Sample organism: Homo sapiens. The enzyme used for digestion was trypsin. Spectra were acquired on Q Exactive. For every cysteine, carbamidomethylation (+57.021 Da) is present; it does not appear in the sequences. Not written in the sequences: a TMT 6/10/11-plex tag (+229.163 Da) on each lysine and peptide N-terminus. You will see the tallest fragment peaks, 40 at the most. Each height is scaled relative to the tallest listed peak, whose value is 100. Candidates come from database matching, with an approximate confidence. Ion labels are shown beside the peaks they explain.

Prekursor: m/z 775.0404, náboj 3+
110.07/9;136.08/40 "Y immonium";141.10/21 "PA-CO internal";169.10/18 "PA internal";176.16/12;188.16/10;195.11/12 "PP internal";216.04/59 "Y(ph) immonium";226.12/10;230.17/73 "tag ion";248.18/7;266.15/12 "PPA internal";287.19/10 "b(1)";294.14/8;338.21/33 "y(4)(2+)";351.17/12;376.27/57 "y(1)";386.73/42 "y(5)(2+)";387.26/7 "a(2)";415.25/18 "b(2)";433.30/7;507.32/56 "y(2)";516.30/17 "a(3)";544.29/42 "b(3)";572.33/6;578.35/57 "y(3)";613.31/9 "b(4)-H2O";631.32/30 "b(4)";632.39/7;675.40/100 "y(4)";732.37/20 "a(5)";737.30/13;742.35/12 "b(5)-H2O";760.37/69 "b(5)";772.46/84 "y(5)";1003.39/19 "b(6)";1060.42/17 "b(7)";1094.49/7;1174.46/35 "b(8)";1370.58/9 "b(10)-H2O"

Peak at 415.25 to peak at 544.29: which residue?
Peak-to-peak difference 129.04; matches glutamate (E), residue mass 129.04.

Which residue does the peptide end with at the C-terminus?
Lysine [K].

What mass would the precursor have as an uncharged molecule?
2322.099 Da; that is (m/z − 1.00728) times 3.

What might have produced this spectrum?
GQESEY(+79.97)GNITYPPAMK
Confidence: secure, 99%

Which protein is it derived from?
Tyrosine-protein phosphatase non-receptor type 6 (PTPN6, P29350), residues 531 to 546.